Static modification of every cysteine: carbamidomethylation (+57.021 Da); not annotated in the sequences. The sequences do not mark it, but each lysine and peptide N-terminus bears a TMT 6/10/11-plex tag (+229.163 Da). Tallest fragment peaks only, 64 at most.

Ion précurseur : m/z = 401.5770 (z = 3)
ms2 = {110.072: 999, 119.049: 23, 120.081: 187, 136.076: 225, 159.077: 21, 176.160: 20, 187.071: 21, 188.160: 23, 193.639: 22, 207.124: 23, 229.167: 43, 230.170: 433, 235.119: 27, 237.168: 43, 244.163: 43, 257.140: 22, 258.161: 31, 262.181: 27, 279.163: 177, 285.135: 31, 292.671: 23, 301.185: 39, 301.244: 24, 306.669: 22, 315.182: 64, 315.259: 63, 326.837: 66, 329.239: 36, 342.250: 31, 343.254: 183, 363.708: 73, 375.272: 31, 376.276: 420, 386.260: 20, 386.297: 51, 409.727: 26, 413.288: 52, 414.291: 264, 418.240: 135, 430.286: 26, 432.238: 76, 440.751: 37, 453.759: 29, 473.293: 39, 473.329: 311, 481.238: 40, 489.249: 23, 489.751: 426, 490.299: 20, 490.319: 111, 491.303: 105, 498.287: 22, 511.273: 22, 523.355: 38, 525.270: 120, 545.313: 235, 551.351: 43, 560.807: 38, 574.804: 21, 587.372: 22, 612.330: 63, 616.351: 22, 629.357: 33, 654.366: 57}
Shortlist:
  VTDAPNK - 0.95
Molecular formula: C47[13C]8H93N11[15N]2O16
Monoisotopic mass: 1201.7072 Da
Intensity explained: 23%
Protein's organism: Homo sapiens
Order not shown by the fragments: none
Identified fragments: 230.17: tag ion; 301.24: a1; 329.24: b1; 376.28: y1; 430.29: b2; 473.29: y2-NH3; 490.32: y2; 545.31: b3; 587.37: y3; 616.35: b4

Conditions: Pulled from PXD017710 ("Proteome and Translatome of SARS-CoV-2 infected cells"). The analysed material came from Homo sapiens. Conditions of this sample: run type: fraction series; material: cells; fraction: 4. Proteolysis: trypsin. MS instrument: Q Exactive HF | fragmentation: HCD.